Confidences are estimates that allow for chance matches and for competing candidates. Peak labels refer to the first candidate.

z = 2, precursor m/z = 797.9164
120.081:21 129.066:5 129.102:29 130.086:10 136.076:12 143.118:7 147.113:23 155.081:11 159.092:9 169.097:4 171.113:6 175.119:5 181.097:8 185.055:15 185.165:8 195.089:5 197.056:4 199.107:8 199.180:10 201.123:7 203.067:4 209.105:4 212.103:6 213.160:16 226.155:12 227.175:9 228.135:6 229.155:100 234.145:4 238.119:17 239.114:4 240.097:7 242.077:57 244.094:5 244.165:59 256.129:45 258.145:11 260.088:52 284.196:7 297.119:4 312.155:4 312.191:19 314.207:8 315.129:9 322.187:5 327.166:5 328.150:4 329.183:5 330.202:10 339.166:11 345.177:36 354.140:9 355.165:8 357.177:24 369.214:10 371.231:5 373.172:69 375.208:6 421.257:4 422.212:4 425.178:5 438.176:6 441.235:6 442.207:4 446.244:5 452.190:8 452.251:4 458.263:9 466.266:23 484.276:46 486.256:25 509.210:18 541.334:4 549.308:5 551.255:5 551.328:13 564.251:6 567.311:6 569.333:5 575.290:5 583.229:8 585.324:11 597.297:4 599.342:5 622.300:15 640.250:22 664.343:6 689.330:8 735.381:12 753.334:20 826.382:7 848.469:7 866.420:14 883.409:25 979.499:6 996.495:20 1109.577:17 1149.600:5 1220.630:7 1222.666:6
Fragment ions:
129.102,y1-H2O
130.086,y1-NH3
147.113,y1
185.055,b2-H2O
203.067,b2
226.155,y2-H2O
242.077,b3-H2O
244.165,y2
258.145,int(SGL)
260.088,b3
284.196,int(GLI)
297.119,int(NEA-H2O)
315.129,int(NEA)
345.177,a4
355.165,b4-H2O
371.231,int(SGLI)
373.172,b4
375.208,y3
421.257,int(ILGH)
422.212,int(LGHN)
438.176,int(GHNE)
442.207,y8(2+)
446.244,y4
452.190,int(HNEA)
458.263,a5
486.256,b5
575.290,y5
599.342,b6
689.330,y6
826.382,y7
883.409,y8
996.495,y9
1109.577,y10
1149.600,b11
1220.630,b12
1222.666,y11
Peptide: DSGLIILGHNEAMPK (99%)
Molecular formula: C69H115N19O22S | Theoretical neutral mass: 1593.8185 Da | Precursor mass error: -0.1 ppm | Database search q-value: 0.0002 | Protein: Chemotaxis protein CheW (cheW-1, F7IUZ1) | Protein positions: 412-426 | Stretches of unproven order: D1-S2

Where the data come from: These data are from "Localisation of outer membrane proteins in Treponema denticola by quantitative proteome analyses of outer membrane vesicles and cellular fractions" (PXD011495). Origin (species): Treponema denticola ATCC 35405. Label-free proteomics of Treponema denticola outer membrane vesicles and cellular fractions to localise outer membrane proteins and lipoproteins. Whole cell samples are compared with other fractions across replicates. Sample conditions: strain: ATCC 35405. The peptides result from digestion with trypsin. The instrument in this experiment was Q Exactive.